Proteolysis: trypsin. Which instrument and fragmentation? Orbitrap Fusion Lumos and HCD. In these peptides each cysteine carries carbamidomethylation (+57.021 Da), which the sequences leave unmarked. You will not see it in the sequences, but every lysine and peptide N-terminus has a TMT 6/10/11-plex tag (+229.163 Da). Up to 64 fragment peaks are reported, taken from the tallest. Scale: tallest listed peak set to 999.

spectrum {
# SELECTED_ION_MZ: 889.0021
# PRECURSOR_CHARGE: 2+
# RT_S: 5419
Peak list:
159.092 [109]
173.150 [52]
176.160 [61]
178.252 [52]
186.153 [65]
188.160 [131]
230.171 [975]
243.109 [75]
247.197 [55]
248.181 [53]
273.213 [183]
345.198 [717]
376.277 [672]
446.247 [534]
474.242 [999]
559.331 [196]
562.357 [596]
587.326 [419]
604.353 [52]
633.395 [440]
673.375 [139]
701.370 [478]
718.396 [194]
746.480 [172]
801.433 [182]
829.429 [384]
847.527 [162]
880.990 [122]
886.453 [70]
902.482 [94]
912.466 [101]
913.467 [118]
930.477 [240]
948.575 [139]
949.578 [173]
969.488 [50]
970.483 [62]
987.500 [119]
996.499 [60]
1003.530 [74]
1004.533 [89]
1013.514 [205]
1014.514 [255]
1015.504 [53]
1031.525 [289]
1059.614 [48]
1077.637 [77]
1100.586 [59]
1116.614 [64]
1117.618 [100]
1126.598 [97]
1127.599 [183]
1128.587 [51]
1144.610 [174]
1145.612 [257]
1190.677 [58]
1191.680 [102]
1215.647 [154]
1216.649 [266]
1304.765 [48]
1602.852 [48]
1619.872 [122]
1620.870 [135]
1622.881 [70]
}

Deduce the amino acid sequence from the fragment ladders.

Precursor at m/z 889.0021 and 2+, hence neutral mass 1775.990 Da.

y ladder, read from the C-terminal end, beginning with water plus a proton (19.018):
y1 376.277: +357.259 = K(+229.16)
y2 562.357: +186.080 = W
y3 633.395: +71.038 = A
y4 746.480: +113.085 = L/I
y5 847.527: +101.047 = T
y6 948.575: +101.048 = T
y8 1190.677: +242.102 = maybe N + Q; order not shown
The last y ion falls 586.32 short of MH+, which corresponds to a gap, left open

From the N-terminus, the b series, with one proton (1.007) as its origin:
b1 345.198: +344.191 = D with the terminal +229.16
b2 474.242: +129.044 = E
b3 587.326: +113.084 = L/I
b4 701.370: +114.044 = N
b5 829.429: +128.059 = Q
b6 930.477: +101.048 = T
b7 1031.525: +101.048 = T
b8 1144.610: +113.085 = L/I
b9 1215.647: +71.037 = A
Final b -> MH+ less water: 543.34 = maybe K(+229.16) + W; order not shown

Peptide: DELNQTTLAWK | calculated mass: 1775.982 Da. The masses do not tell L from I, so that choice is not read from the ladders.

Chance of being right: 0.99
Peak annotations:
| m/z | ion |
|---|---|
| 474.242 | b2 |
| 230.171 | whole tag |
| 345.198 | b1 |
| 376.277 | y1 |
| 562.357 | y2 |
| 446.247 | a2 |
| 701.370 | b4 |
| 633.395 | y3 |
| 587.326 | b3 |
| 829.429 | b5 |
| 1031.525 | b7 |
| 1014.514 | b7-H2O 13C |
| 930.477 | b6 |
| 1013.514 | b7-H2O |
| 559.331 | a3 |
| 801.433 | a5 |
| 1144.610 | b8 |
| 746.480 | y4 |
| 847.527 | y5 |
| 1215.647 | b9 |
| 673.375 | a4 |
| 948.575 | y6 |
| 159.092 | Imm-W |
| 912.466 | b6-H2O |
| 1126.598 | b8-H2O |
| 902.482 | a6 |
| 1004.533 | a7 13C |
| 243.109 | internal NQ |
| 1003.530 | a7 |
| 1116.614 | a8 |
| 1190.677 | y8 |
| 1059.614 | y7-NH3 |